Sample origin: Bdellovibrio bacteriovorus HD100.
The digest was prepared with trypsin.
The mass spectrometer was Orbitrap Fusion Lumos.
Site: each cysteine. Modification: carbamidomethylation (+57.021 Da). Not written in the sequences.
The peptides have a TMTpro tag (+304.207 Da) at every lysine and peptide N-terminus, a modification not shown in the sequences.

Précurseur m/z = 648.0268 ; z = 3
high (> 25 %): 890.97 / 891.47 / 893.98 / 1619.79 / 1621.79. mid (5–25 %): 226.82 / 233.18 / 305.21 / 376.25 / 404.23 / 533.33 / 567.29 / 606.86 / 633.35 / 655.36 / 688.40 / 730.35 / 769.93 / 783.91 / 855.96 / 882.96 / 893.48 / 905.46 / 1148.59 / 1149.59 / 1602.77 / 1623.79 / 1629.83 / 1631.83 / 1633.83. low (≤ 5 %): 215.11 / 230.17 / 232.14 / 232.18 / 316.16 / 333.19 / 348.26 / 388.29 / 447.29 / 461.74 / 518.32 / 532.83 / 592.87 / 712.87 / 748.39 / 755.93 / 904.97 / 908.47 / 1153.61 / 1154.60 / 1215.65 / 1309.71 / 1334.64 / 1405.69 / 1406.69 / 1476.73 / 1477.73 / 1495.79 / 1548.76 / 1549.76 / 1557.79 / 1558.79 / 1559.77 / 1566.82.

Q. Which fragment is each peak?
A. 232.14 (y2), 333.19 (y3), 404.23 (y4), 567.29 (y5), 730.35 (y6), 1309.71 (y8), 655.36 (y8++), 712.87 (y9++), 1495.79 (y10), 748.39 (y10++), 1566.82 (y11), 783.91 (y11++), 376.25 (b1), 447.29 (b2), 518.32 (b3), 633.35 (b4), 533.33 (b5++), 606.86 (b6++), 688.40 (b7++), 769.93 (b8++), 215.11 (y2-NH3), 316.16 (y3-NH3), 348.26 (a1), 305.21 (tag ion)

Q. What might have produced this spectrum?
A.
* AAADKFYYATGR (99%)

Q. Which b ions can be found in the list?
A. b1, b2, b3, b4, b5, b6, b7 and b8.

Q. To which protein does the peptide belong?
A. Small ribosomal subunit protein uS9 (rpsI, Q6MQH4), residues 2 to 13.